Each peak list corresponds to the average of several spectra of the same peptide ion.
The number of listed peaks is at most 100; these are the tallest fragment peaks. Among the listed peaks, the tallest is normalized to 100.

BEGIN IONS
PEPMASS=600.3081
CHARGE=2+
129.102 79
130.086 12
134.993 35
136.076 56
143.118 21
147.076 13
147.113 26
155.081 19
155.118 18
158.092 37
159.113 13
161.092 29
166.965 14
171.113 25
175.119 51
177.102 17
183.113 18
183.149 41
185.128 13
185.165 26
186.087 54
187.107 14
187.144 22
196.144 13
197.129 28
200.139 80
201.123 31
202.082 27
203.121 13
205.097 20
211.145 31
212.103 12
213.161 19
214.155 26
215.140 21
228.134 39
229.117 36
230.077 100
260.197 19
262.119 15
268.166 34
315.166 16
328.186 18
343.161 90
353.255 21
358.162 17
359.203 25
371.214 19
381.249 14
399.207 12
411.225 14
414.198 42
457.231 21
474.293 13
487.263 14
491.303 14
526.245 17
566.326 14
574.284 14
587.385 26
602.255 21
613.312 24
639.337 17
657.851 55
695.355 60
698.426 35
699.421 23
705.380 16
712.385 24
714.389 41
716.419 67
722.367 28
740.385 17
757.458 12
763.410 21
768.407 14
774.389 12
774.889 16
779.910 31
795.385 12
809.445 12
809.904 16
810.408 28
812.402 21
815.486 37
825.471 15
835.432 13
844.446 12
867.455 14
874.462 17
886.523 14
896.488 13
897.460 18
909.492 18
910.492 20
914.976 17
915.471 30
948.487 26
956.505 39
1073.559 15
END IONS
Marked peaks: 161.092 is y2; 202.082 is a2; 230.077 is b2; 315.166 is a3; 343.161 is b3; 414.198 is b4; 602.255 is b6; 812.402 is b8
Best hit: NDIAMGPLINAA [90%]
Mods: none | Elemental formula: C51H86N14O17S | Calculated mass: 1198.6016 Da | Matched intensity: 13% | Order taken from the database: N1-D2, M5-G6, P7-L8, I9-N10

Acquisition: In terms of species, the sample is from Escherichia coli. Fragmentation mode: HCD.